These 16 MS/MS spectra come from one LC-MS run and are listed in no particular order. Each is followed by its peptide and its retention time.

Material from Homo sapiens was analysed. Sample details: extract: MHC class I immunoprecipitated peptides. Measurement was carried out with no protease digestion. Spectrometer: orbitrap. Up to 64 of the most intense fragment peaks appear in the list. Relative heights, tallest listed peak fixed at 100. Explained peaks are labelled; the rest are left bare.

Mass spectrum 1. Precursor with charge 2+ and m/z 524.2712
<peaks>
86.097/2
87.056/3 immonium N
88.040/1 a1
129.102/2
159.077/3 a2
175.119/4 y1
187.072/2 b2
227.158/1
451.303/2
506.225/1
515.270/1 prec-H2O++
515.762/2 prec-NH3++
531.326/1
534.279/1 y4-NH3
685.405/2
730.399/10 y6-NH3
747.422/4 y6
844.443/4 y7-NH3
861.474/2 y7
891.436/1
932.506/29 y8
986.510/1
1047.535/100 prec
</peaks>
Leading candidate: DANPVRYGR
Estimated confidence: 99%
Also possible: none in contention
RT: 28.3 min

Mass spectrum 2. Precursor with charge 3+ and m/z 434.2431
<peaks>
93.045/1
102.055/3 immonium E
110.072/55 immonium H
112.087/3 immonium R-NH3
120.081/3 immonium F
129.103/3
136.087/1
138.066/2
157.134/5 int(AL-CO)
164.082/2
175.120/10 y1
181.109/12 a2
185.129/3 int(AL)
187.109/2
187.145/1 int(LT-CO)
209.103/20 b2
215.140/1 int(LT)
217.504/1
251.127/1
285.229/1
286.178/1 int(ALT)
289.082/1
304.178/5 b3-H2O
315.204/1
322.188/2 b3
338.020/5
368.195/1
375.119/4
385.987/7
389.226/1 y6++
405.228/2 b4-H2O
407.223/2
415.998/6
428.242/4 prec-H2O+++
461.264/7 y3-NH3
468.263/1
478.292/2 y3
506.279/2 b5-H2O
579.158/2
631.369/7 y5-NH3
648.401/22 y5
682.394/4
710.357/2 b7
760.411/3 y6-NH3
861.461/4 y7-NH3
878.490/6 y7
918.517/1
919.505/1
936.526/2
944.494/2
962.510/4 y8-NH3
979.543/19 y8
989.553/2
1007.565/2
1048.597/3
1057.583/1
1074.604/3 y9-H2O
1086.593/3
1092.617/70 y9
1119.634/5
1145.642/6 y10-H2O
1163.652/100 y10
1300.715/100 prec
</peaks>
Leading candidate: HALTTEGIFRR
Estimated confidence: 99%
Also possible: none in contention
RT: 45.0 min

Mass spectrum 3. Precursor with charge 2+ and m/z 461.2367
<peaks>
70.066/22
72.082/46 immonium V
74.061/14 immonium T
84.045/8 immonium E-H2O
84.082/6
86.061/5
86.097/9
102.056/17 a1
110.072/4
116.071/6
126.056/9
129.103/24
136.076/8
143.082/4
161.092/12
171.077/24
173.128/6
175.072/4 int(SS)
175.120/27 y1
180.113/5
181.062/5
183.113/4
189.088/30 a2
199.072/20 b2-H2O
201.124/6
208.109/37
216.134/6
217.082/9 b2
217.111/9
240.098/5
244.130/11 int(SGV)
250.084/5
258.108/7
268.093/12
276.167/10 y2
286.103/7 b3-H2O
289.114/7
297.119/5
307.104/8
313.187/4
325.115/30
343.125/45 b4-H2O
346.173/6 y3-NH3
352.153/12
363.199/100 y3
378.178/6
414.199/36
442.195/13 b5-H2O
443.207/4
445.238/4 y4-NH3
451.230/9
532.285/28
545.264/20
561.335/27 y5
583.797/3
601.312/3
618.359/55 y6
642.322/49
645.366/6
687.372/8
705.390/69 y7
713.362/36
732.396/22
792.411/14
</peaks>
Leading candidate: ESSGVVSTR
Estimated confidence: 99%
Also possible: none in contention
RT: 21.2 min

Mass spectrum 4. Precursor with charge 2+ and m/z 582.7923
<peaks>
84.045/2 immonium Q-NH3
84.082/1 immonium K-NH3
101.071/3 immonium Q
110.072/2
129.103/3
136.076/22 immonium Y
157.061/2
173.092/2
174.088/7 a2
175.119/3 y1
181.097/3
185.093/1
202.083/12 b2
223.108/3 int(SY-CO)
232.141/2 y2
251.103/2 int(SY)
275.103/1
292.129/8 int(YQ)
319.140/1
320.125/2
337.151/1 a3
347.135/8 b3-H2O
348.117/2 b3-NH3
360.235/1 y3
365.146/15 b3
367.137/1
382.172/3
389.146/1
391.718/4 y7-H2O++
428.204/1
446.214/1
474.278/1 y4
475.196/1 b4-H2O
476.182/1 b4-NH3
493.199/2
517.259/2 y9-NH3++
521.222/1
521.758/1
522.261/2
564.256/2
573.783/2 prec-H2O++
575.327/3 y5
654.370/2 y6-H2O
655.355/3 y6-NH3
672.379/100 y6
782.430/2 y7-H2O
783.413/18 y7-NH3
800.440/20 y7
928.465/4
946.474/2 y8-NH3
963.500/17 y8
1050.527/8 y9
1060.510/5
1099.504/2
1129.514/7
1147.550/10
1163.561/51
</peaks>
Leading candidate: NSYQPTNKGR
Estimated confidence: 99%
Also possible: none in contention
RT: 15.1 min

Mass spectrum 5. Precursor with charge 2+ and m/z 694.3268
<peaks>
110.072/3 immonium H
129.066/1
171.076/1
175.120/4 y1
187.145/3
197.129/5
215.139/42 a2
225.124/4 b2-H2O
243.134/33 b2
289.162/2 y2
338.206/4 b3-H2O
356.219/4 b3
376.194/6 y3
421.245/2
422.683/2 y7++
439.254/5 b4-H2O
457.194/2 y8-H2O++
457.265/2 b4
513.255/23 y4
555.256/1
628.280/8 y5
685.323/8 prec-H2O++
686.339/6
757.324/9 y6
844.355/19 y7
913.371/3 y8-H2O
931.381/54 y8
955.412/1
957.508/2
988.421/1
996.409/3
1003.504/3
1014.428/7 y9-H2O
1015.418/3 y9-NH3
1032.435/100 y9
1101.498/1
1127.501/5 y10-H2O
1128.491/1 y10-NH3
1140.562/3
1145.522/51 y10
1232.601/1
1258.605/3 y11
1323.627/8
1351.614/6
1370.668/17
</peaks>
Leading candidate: EIITSSEDHSNR
Estimated confidence: 99%
Also possible: none in contention
RT: 25.1 min

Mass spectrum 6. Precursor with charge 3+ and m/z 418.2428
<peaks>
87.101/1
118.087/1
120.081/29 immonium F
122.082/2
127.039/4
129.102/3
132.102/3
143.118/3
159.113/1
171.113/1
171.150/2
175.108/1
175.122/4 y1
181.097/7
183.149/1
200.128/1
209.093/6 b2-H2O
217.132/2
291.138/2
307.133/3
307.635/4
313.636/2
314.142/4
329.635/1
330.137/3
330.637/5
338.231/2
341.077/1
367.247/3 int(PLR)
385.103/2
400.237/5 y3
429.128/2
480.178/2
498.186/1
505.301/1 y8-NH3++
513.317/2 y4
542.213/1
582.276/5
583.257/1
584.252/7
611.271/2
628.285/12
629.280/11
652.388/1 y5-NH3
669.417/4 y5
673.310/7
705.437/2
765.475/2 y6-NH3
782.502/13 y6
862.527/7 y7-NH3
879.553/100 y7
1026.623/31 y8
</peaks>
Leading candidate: EPFPLRLPQR
Estimated confidence: 99%
Also possible: none in contention
RT: 66.9 min

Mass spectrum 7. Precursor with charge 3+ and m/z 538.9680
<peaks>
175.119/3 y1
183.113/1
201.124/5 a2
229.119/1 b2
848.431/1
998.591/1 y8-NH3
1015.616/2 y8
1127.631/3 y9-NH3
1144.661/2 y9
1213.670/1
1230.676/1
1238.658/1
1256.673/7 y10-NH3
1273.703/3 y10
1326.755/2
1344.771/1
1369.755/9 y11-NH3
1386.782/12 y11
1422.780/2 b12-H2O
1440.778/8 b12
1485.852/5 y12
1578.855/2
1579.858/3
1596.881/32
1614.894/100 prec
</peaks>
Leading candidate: EVIEESRAERIKR
Estimated confidence: 99%
Also possible: none in contention
RT: 27.3 min

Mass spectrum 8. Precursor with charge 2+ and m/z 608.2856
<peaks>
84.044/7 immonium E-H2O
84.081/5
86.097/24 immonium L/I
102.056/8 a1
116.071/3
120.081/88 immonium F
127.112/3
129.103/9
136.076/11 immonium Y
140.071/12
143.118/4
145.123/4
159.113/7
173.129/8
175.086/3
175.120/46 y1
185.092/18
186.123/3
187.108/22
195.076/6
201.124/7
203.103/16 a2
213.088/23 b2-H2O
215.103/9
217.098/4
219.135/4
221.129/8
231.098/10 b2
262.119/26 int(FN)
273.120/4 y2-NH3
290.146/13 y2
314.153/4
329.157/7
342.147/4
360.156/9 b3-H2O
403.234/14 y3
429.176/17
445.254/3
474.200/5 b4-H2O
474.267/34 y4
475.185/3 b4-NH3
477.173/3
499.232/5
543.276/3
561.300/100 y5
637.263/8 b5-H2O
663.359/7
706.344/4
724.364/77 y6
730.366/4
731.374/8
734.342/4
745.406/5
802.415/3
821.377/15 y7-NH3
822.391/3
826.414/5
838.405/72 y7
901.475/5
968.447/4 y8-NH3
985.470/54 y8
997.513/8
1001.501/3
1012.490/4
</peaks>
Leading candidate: ETFNYSAIDR
Estimated confidence: 99%
Also possible: none in contention
RT: 54.7 min

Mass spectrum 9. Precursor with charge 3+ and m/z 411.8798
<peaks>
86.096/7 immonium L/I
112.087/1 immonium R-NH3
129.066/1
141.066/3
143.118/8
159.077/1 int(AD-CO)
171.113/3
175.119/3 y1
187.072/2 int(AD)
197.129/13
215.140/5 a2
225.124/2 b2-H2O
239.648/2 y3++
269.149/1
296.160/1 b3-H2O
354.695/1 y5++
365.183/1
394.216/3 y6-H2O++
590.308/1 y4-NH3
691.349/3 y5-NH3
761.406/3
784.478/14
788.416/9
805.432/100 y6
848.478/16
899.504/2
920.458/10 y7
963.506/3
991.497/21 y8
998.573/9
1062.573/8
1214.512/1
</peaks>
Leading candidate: ELADPTERFR
Estimated confidence: 99%
Also possible: none in contention
RT: 47.8 min

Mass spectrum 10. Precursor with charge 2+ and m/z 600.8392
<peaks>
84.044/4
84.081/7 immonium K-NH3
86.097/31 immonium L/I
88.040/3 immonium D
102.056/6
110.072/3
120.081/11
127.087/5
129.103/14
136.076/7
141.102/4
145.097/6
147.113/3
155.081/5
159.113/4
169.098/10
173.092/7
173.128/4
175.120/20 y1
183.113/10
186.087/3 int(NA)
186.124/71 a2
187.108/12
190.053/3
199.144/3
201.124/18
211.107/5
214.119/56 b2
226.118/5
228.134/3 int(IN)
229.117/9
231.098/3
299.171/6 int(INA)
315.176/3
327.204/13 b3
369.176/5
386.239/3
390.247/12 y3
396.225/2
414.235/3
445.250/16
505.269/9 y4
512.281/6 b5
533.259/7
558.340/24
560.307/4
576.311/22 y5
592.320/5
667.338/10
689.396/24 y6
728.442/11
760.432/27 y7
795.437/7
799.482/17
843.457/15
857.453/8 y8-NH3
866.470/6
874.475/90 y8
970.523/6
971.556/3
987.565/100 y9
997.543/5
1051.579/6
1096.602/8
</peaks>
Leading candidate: NVINALADSKR
Estimated confidence: 99%
Also possible: none in contention
RT: 47.3 min

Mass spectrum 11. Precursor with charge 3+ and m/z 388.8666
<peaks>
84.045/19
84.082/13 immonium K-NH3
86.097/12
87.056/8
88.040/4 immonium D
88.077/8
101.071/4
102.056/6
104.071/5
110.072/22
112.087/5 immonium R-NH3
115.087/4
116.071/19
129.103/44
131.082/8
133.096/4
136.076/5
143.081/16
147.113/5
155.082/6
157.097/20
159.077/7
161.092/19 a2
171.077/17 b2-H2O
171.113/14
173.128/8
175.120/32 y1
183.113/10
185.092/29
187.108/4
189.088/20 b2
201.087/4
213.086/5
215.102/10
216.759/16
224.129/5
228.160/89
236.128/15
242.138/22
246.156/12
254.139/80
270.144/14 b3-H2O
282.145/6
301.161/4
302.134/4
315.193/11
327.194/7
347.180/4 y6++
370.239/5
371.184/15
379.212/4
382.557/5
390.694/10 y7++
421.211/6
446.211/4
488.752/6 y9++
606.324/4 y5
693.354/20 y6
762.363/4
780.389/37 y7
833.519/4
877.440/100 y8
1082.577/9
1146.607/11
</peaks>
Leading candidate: STVPSSTSKDR
Estimated confidence: 99%
Also possible: none in contention
RT: 15.4 min

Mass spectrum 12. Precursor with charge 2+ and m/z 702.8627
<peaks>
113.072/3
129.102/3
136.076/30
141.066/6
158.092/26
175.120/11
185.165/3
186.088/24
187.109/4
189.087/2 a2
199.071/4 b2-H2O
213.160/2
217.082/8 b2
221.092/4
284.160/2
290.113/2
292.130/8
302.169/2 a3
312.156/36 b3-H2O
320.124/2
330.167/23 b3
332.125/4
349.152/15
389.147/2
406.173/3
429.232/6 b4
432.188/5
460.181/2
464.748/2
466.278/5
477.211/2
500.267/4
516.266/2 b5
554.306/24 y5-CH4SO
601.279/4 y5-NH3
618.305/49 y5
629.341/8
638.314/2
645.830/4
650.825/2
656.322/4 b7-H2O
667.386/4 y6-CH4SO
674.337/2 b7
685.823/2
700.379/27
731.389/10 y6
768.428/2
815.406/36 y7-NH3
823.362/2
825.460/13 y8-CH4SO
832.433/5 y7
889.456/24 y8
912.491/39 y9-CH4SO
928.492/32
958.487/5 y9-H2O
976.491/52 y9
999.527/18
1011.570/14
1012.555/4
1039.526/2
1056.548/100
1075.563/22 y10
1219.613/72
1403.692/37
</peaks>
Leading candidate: DTIVSGTLPQRM[+15.9949]A
Estimated confidence: 99%
Also possible: none in contention
Likely interfering peptide: NAYGALDAYYKR, charge 2, m/z 702.85; its peaks: y1 175.120, b2 186.088, b3 349.152, b4 406.173, y3 466.278, b5 477.211, y4 629.341, y5 700.379, y7 928.492, y8 999.527, y9 1056.548, y10 1219.613
RT: 52.6 min

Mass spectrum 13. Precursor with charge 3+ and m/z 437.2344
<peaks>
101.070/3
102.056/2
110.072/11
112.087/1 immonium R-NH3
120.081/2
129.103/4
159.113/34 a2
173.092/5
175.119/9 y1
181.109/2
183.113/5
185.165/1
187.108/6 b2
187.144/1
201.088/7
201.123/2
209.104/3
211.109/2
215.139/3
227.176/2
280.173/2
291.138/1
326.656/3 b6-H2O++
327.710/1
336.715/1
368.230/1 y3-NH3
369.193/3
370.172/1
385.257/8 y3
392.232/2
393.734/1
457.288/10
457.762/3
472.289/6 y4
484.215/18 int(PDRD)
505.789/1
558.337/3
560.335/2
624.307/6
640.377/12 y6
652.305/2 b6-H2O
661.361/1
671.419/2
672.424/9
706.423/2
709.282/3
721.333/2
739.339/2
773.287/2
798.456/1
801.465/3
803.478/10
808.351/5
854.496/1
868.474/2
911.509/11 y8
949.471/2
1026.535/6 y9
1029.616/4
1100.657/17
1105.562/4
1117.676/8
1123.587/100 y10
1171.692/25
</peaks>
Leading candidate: SVPDRDPASPLR
Estimated confidence: 99%
Also possible: none in contention
RT: 38.6 min

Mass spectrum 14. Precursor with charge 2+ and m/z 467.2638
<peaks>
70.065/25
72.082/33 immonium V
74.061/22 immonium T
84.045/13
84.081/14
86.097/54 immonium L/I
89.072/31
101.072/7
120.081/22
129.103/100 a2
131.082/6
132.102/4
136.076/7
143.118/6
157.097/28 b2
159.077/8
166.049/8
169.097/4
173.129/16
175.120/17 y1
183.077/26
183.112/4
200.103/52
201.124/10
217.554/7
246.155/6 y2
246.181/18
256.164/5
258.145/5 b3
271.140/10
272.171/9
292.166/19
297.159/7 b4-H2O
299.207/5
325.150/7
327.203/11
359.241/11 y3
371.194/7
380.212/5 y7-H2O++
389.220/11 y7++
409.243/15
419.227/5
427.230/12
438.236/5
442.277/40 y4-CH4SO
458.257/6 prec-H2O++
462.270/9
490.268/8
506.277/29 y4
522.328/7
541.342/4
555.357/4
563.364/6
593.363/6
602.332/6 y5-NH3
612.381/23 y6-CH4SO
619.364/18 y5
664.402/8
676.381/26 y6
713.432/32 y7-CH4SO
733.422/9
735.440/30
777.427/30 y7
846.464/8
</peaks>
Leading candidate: GVTGIM[+15.9949]IAR
Estimated confidence: 99%
Also possible: none in contention
RT: 49.9 min

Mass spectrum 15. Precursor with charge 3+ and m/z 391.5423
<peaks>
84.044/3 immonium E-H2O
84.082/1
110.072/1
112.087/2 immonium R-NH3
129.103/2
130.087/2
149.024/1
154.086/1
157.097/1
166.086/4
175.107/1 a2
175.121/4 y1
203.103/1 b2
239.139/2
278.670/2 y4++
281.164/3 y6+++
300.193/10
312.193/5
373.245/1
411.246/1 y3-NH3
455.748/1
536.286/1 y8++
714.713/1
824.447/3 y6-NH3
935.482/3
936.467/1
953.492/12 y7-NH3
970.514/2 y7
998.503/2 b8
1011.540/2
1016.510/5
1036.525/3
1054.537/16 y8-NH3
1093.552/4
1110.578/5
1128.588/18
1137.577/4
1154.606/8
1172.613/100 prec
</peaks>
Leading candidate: TTEREQPRR
Estimated confidence: 99%
Also possible: none in contention
RT: 11.2 min

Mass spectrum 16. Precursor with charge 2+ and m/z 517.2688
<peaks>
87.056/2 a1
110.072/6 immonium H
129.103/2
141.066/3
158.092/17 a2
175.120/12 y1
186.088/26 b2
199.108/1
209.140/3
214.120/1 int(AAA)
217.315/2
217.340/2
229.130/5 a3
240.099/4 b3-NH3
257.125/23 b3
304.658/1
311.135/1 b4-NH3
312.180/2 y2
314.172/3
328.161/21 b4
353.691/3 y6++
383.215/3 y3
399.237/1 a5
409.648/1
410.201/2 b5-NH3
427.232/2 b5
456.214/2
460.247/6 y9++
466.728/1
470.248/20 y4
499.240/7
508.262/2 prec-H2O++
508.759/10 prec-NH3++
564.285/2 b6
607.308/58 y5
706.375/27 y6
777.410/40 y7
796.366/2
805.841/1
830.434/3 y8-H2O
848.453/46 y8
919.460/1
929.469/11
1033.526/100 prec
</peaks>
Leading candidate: NAAAVHSAHR
Estimated confidence: 99%
Also possible: none in contention
RT: 6.5 min